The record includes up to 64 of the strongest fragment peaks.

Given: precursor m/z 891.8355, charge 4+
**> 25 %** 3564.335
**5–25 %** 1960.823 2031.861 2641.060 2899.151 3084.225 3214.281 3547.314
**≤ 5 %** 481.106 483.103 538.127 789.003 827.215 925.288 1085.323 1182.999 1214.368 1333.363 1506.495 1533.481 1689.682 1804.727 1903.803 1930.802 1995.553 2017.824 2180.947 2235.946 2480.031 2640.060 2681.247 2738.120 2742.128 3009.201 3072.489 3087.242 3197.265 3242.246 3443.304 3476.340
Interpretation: C[+119.0041]EEGQC[+57.0215]VC[+57.0215]DEGFAGVDC[+57.0215]SEKRC[+57.0215]PADC[+57.0215]HNR, doubtful, 35%
Fragment matches:
p	3564.34
y24	2899.15
y17	2031.86
y16	1960.82
y26	3084.23
b7	925.29
y14	1804.73
b3	481.11
y21	2480.03
y20²⁺	1183.00
y19	2235.95
y25-H2O	3009.20
b12	1533.48
y15	1903.80
b8	1085.32
y20³⁺	789.00
y22	2640.06
b4	538.13

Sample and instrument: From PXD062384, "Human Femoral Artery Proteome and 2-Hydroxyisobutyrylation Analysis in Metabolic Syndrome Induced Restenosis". Sample species: Homo sapiens. For digestion, trypsin was used. The mass spectrometer was timsTOF Pro. Peaks come from MaxQuant's processed lists, in which most multiply charged fragments are given as 1+.